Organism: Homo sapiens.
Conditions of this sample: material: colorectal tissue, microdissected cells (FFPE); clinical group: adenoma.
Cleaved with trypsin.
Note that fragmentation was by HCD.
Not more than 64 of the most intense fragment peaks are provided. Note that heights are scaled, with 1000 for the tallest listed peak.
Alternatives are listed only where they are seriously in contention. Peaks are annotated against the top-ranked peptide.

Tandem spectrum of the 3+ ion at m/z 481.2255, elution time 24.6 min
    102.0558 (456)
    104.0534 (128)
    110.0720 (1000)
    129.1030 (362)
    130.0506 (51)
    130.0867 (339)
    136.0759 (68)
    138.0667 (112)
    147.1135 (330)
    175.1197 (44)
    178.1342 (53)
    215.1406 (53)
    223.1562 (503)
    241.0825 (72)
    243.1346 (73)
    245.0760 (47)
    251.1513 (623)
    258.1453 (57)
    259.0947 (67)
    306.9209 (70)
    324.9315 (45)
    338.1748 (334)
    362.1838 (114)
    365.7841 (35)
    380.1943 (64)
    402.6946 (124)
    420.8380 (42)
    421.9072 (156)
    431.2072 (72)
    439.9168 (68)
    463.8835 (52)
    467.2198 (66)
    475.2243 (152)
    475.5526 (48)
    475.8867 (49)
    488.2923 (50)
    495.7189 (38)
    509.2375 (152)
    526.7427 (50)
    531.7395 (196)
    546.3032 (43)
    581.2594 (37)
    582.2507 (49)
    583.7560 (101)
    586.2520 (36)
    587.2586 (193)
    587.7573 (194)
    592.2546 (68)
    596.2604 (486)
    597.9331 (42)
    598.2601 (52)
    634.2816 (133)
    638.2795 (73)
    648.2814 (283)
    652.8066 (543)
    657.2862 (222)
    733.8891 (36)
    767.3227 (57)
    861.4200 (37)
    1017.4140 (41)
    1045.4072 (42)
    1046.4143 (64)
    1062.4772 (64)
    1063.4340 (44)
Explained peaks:
102.0558 → imm E
110.0720 → imm H
129.1030 → y1-H2O+
130.0867 → y1-NH3+
147.1135 → y1+
215.1406 → internal-LE-CO
223.1562 → a2+
241.0825 → internal-EE-H2O
243.1346 → internal-LE
251.1513 → b2+
258.1453 → y2-H2O+
259.0947 → internal-EE
338.1748 → y5++
362.1838 → b3-H2O+
380.1943 → b3+
402.6946 → y6++
467.2198 → y7++
475.2243 → parent-H2O+++
475.5526 → parent-NH3+++
475.8867 → parent-NH3+++ 13C
509.2375 → b4+
526.7427 → b8++
531.7395 → y8++
546.3032 → y4+
583.7560 → b9++
587.2586 → y9-H2O++
587.7573 → y9-NH3++
596.2604 → y9++
638.2795 → b5+
648.2814 → b10++
652.8066 → y10++
767.3227 → b6+
1062.4772 → y8+
Rank 1: HLEEEEERNEK
Probability correct: 99%
Chemical formula: C58H92N18O25
Calculated monoisotopic mass: 1440.6481 Da
Bonds covered: 10 of 10
Taxon: Homo sapiens